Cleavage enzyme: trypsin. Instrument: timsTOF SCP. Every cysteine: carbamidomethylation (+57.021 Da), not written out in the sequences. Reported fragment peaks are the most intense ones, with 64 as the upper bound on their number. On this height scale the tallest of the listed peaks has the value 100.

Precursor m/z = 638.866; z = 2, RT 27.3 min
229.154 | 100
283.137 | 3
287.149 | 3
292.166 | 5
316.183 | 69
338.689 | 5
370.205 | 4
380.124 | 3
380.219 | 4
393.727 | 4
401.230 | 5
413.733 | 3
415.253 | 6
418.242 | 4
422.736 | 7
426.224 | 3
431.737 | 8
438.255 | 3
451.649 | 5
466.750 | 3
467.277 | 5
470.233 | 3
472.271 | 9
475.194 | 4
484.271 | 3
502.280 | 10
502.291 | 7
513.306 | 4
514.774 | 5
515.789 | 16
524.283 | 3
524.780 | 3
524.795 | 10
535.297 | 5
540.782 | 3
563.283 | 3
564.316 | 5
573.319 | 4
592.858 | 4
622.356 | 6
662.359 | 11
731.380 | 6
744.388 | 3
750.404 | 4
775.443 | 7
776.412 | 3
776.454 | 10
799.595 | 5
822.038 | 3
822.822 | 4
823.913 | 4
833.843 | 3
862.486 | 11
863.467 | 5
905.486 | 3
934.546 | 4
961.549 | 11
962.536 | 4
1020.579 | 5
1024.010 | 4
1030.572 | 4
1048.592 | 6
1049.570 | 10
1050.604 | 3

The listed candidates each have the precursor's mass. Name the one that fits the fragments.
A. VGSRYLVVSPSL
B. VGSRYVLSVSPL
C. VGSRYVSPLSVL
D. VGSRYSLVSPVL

B, sequence VGSRYVLSVSPL. Number of matched b and y ions: 7 for A, 13 for B, 3 for C and 5 for D.

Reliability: 99%
Ion assignments:
* 229.154 = y2
* 316.183 = y3
* 415.253 = y4
* 422.736 = b8-H2O 2+
* 431.737 = b8 2+
* 472.271 = b9-H2O 2+
* 484.271 = y5-H2O
* 502.291 = y5
* 515.789 = b10-H2O 2+
* 524.795 = b10 2+
* 535.297 = a5
* 563.283 = b5
* 564.316 = b11-H2O 2+
* 573.319 = b11 2+
* 662.359 = b6
* 775.443 = b7
* 862.486 = b8
* 961.549 = b9
* 1020.579 = a10
* 1030.572 = b10-H2O
* 1048.592 = b10